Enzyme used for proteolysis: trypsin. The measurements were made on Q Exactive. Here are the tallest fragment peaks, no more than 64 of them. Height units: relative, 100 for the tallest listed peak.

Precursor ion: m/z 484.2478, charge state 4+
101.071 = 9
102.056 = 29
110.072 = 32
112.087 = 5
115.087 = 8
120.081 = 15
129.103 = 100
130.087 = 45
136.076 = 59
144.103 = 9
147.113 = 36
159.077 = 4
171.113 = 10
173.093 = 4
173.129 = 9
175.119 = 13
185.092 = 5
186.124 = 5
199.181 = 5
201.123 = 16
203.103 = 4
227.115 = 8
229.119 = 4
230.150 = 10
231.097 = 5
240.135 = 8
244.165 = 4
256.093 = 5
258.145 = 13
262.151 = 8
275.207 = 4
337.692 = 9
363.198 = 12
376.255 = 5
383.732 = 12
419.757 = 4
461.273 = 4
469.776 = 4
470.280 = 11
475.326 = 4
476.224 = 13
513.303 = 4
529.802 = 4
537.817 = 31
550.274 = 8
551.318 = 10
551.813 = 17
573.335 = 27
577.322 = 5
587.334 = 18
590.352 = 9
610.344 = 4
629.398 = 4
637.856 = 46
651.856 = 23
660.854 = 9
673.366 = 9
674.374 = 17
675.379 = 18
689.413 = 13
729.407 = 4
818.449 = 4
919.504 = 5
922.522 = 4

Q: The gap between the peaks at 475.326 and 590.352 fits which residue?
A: Subtraction gives 115.026, which matches the residue mass of aspartate (D) (115.027).

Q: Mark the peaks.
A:
* 147.11 = y1 +K
* 275.21 = y2 +K
* 376.26 = y3 +T
* 475.33 = y4 +V
* 590.35 = y5 +D
* 689.41 = y6 +V
* 818.45 = y7 +E
* 919.50 = y8 +T
* 171.11 = b2 +IG
* 129.10 = y1-H2O
* 130.09 = y1-NH3
* 573.34 = y5-NH3
* 102.06 = imm. E

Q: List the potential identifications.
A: IGKGDAEDSAATEVDVTKK
Conf.: confident, 99%